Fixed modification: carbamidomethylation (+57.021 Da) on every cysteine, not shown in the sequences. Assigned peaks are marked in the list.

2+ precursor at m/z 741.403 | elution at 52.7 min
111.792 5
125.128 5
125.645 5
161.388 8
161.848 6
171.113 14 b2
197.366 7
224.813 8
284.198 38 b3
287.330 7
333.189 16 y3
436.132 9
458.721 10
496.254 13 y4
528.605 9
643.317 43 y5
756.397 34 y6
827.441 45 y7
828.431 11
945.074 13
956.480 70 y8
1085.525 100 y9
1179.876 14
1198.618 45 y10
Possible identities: {"LGLLEEALFYGTR": "99%"}
Mods: none
Formula: C69H108N16O20
Theoretical neutral mass: 1480.7926 Da
Intensity explained: 78%
Cleavages seen: 9 of 12
Protein match: Histone-lysine N-methyltransferase SMYD3 (SMYD3, Q9H7B4)
Protein positions: 341-353

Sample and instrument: Taxonomy: Homo sapiens. Dissociation method: HCD.